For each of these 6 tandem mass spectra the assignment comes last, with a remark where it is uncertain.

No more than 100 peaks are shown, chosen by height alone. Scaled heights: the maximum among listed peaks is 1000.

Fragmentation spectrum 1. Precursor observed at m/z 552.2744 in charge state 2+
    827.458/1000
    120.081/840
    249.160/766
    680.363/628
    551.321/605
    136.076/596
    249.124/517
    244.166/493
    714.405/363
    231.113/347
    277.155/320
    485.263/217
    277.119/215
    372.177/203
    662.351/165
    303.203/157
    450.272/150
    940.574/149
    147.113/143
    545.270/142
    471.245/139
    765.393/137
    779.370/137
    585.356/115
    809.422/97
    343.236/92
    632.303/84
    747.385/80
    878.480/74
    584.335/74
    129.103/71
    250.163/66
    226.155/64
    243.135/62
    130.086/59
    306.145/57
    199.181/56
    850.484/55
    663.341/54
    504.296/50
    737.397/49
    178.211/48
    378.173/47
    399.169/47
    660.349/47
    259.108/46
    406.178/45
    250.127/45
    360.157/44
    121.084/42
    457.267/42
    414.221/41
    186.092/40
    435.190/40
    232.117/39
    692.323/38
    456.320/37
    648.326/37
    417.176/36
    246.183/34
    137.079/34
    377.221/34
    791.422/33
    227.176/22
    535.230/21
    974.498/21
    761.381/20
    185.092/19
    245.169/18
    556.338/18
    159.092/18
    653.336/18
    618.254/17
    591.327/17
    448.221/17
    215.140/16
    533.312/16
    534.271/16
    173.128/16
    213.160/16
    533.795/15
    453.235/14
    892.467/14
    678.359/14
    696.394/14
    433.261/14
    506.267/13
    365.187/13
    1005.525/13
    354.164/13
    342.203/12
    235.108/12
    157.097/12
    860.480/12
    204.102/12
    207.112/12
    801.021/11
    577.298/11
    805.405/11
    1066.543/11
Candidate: EFFETFGVK, probability 0.99
Theoretical neutral mass: 1102.5335 Da; Precursor mass error: +0.7 ppm; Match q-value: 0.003; Order not shown by the fragments: E4-T5
Fragment annotation:
y1 +K: 147.113
y2 +V: 246.183
y3 +G: 303.203
y4 +F: 450.272
y6 +ET: 680.363
y7^2 +F: 414.221
y8 +F: 974.498
b2 +EF: 277.119
y1-H2O: 129.103
y1-NH3: 130.086
y5-H2O: 533.312
y6-H2O: 662.351
y6-NH3: 663.341
y7-H2O: 809.422
b2-H2O: 259.108
b3-H2O: 406.178
a2: 249.124
internal TFG: 306.145
internal ETFG: 435.190
immonium F: 120.081
immonium F+i: 121.084
a2+i: 250.127

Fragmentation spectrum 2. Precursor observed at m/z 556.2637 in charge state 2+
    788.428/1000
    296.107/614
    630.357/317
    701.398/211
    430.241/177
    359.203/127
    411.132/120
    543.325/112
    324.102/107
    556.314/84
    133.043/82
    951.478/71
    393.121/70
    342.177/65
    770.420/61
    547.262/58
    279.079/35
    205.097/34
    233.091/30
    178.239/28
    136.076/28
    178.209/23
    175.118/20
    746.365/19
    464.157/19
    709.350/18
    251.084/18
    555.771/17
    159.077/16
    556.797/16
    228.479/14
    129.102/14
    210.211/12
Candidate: C(+57.02)YSASLAPSR, probability 0.99
Theoretical neutral mass: 1110.5128 Da; Precursor mass error: +0.0 ppm; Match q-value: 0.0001; Order not shown by the fragments: P8-S9
Fragment annotation:
y1 +R: 175.118
y3 +PS: 359.203
y4 +A: 430.241
y5 +L: 543.325
y6 +S: 630.357
y7 +A: 701.398
y8 +S: 788.428
y9 +Y: 951.478
b2 +C(+57.02)Y: 324.102
b3 +S: 411.132
y3-NH3: 342.177
y8-H2O: 770.420
b3-H2O: 393.121
b4-H2O: 464.157
a1: 133.043
a2: 296.107
precursor-H2O^2: 547.262
internal SA: 159.077
immonium Y: 136.076

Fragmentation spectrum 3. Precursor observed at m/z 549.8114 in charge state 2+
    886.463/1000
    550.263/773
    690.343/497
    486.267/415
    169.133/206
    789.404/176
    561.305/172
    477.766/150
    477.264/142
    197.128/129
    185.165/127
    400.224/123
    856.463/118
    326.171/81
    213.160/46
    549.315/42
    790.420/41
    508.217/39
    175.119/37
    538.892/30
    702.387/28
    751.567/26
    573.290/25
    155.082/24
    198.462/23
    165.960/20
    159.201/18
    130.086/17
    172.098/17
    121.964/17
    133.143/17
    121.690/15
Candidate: VLPVETTPSR, probability 0.99
Theoretical neutral mass: 1097.6081 Da; Precursor mass error: +0.2 ppm; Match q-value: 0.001; Order not shown by the fragments: V1-L2, T6-S9
Fragment annotation:
y1 +R: 175.119
y5: 561.305
y6 +E: 690.343
y7 +V: 789.404
y8 +P: 886.463
b2 +VL: 213.160
a2: 185.165
internal PV-CO: 169.133
internal PV: 197.128
internal PVE: 326.171

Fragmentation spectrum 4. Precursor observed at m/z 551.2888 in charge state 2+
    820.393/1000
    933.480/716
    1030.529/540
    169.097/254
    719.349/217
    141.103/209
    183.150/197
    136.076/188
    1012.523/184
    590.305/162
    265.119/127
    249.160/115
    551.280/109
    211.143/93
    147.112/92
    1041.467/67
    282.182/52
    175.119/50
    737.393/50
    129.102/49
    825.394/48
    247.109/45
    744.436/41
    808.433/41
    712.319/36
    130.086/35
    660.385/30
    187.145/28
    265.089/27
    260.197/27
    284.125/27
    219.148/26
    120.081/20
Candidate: APLTEQWTR, probability 0.99
Theoretical neutral mass: 1100.5615 Da; Precursor mass error: +1.4 ppm; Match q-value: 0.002; Order not shown by the fragments: Q6-T8
Fragment annotation:
y1 +R: 175.119
y4 +QWT: 590.305
y5 +E: 719.349
y6 +T: 820.393
y7 +L: 933.480
y8 +P: 1030.529
b2 +AP: 169.097
b3 +L: 282.182
y8-H2O: 1012.523
a2: 141.103
internal PL-CO: 183.150
internal PL: 211.143

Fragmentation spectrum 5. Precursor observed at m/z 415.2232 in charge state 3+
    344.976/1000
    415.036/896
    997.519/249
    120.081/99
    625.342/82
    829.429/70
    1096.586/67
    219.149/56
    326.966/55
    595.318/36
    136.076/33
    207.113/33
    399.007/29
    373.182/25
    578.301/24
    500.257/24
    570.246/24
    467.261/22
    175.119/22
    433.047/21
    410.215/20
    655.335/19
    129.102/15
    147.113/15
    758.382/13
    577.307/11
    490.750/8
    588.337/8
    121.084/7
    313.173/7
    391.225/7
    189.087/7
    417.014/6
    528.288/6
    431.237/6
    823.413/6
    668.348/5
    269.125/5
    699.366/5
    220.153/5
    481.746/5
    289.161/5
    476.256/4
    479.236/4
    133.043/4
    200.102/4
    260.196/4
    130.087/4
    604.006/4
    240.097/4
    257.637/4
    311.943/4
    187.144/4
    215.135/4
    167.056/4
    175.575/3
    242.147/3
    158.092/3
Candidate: FVSERPPGAQR, probability 0.90
Theoretical neutral mass: 1242.6469 Da; Precursor mass error: +0.7 ppm; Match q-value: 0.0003; Order not shown by the fragments: S3-E4, G8-Q10
Fragment annotation:
y1 +R: 175.119
y4 +GAQ: 431.237
y5 +P: 528.288
y6 +P: 625.342
y6^2: 313.173
y7^2 +R: 391.225
y9 +SE: 997.519
y10 +V: 1096.586
y1-NH3: 158.092
y9-NH3^2: 490.750
a2: 219.149
internal SER: 373.182
immonium F: 120.081
immonium F+i: 121.084
a2+i: 220.153

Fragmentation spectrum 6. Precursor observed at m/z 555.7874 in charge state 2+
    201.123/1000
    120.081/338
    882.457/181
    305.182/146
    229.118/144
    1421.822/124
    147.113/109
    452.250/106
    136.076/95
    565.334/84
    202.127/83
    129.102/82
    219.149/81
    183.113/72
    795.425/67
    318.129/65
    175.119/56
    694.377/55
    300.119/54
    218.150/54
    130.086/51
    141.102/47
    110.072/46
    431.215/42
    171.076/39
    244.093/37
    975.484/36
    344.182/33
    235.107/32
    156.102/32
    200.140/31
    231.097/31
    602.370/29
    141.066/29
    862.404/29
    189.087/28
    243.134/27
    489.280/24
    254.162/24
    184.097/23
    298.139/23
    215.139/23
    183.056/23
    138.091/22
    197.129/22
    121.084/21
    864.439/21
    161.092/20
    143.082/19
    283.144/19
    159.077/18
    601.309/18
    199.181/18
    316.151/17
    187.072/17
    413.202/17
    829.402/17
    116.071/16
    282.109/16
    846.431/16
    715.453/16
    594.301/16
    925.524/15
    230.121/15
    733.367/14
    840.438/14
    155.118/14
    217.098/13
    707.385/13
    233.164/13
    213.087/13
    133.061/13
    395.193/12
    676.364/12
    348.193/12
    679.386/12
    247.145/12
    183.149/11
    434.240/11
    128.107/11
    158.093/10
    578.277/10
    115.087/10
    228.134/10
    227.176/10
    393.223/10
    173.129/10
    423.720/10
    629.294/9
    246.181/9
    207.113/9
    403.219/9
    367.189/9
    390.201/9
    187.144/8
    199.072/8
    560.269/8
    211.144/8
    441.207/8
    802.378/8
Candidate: DLSTELFSAK, probability 0.50 or DISTELFSAK, probability 0.50
Fragment annotation for the leading candidate:
y1 +K: 147.113
y2 +A: 218.150
y3 +S: 305.182
y4 +F: 452.250
y5 +L: 565.334
y6 +E: 694.377
y7 +T: 795.425
y8 +S: 882.457
b2 +DL: 229.118
b3 +S: 316.151
y1-H2O: 129.102
y1-NH3: 130.086
y2-H2O: 200.140
y4-H2O: 434.240
y6-H2O: 676.364
y8-H2O: 864.439
b3-H2O: 298.139
a2: 201.123
internal SA-H2O: 141.066
internal SA: 159.077
internal ST-CO: 161.092
internal ST-H2O: 171.076
internal ST: 189.087
internal FS-CO: 207.113
internal TE-H2O: 213.087
internal EL-CO: 215.139
internal FS-H2O: 217.098
internal TE: 231.097
internal FS: 235.107
internal EL: 243.134
internal STE-H2O: 300.119
internal STE: 318.129
internal TEL: 344.182
internal LFS: 348.193
internal ELF: 390.201
internal LSTE: 431.215
immonium F: 120.081
immonium F+i: 121.084
a2+i: 202.127
b2+i: 230.121

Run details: The study covers Spodoptera frugiperda and Trichoplusia ni. The proteins underwent trypsin digestion. The peak lists were processed by MaxQuant, which moves fragments of known charge to their 1+ m/z.